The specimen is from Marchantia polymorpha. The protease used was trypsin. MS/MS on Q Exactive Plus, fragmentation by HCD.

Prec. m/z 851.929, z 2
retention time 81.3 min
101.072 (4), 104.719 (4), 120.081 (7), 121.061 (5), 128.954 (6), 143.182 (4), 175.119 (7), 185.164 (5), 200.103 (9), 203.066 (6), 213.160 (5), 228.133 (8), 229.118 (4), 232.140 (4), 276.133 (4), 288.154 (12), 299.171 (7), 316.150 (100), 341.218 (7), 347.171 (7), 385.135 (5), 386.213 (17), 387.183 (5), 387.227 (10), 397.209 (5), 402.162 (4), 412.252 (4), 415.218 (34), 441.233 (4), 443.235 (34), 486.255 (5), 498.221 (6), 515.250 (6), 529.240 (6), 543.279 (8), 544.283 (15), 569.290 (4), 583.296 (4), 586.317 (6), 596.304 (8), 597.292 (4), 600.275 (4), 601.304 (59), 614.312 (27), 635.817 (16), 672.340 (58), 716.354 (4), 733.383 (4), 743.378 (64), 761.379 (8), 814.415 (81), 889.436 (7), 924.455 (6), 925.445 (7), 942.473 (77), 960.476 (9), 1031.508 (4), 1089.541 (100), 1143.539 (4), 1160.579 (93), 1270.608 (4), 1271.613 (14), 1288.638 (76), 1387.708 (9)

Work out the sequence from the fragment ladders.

From precursor m/z 851.929 and charge 2+, the neutral mass comes to 1701.843 Da.

We read the y series from the C-terminus, starting from water plus a proton (19.018):
y1 175.119: +156.101 = R
y2 232.140: +57.021 = G
y4 386.213: +154.073 = perhaps G + P (order unknown)
y5 443.235: +57.022 = G
y6 544.283: +101.048 = T
y7 601.304: +57.021 = G
y8 672.340: +71.036 = A
y9 743.378: +71.038 = A
y10 814.415: +71.037 = A
y11 942.473: +128.058 = Q
y12 1089.541: +147.068 = F
y13 1160.579: +71.038 = A
y14 1288.638: +128.059 = Q
y15 1387.708: +99.070 = V
MH+ exceeds the last y ion by 315.14, corresponding to residues not identified by this step

b series, N-terminal residue first, counted from a proton (1.007):
b2 203.066: +202.059 = perhaps A + M, or D + S (order unknown)
b3 316.150: +113.084 = L/I
b4 415.218: +99.068 = V
b5 543.279: +128.061 = Q
b6 614.312: +71.033 = A
b7 761.379: +147.067 = F
b8 889.436: +128.057 = Q
b9 960.476: +71.040 = A
b10 1031.508: +71.032 = A

Reading, N- to C-terminus: <202.059>LVQAFQAAAGTG<154.073>GR (unresolved stretches are given as masses). L = Leu or Ile.

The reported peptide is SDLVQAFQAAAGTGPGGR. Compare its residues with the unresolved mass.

Gap 202.059 -> SD (202.059)
Gap 154.073 -> PG (154.074)
The peptide's calculated mass is 1701.843 Da.

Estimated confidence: very strong
Interpreted peaks: b3 (316.150); y12 (1089.541); y13 (1160.579); y10 (814.415); y11 (942.473); y14 (1288.638); y9 (743.378); y7 (601.304); y8 (672.340); y5 (443.235); b4 (415.218); b6 (614.312); y4 (386.213); y14-H2O++ (635.817); y6 (544.283); y14-NH3 (1271.613); a3 (288.154); b9 (960.476); y15 (1387.708); int. QA (200.103); int. VQ (228.133); b6-H2O (596.304); b7 (761.379); b5 (543.279); y1 (175.119); imm F (120.081); y11-NH3 (925.445); b8 (889.436); int. VQA (299.171); int. LVQ (341.218); int. QAF (347.171); b2 (203.066); y11-H2O (924.455); a6 (586.317); int. LV (213.160); int. LV-CO (185.164); b4-H2O (397.209); int. DL (229.118); imm Q (101.072); y2 (232.140); int. FQ (276.133); a7 (733.383); y7-H2O (583.296); b10 (1031.508); b6-NH3 (597.292); int. LVQA (412.252)